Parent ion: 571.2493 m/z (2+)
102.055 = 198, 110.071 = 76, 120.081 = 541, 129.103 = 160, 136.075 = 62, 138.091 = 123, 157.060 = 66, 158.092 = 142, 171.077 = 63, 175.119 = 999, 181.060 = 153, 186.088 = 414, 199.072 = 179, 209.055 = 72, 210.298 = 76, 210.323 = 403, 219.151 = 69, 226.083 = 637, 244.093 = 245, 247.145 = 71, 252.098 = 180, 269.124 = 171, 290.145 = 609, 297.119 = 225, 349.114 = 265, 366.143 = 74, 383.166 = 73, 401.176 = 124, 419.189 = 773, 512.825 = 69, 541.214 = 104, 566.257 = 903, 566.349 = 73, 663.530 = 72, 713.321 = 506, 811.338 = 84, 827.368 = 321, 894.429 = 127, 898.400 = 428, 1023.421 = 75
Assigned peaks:
ion	m/z
y1 +R	175.12
y2 +D	290.15
y3 +E	419.19
y4 +F	566.26
y5 +F	713.32
y6 +N	827.37
y7 +A	898.40
b2 +EN	244.09
y1-NH3	158.09
y3-H2O	401.18
b2-H2O	226.08
b3-H2O	297.12
a1	102.06
internal NA	186.09
immonium F	120.08
Best match: ENANFFEDR
Match probability: 99%
PTMs: none; Formula: C49H68N14O18; Calculated monoisotopic mass: 1140.4836 Da; Precursor error: +0.4 ppm; Explained intensity: 71%; Backbone bonds with an ion: 7 of 8; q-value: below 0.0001; Source protein: Processive diacylglycerol beta-glucosyltransferase (ugtP, P54166); Location: 308-316; Organism: Bacillus subtilis; Order taken from the database: E1-N2

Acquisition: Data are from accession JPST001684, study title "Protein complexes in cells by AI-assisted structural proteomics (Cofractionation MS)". The sample material stems from Bacillus subtilis subsp. subtilis str. 168. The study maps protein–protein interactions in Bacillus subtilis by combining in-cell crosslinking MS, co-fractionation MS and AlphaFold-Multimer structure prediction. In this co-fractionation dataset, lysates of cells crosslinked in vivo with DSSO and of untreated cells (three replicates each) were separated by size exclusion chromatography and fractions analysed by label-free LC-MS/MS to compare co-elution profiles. Sample conditions: strain: 168. Digested with trypsin. Acquisition instrument: Q Exactive.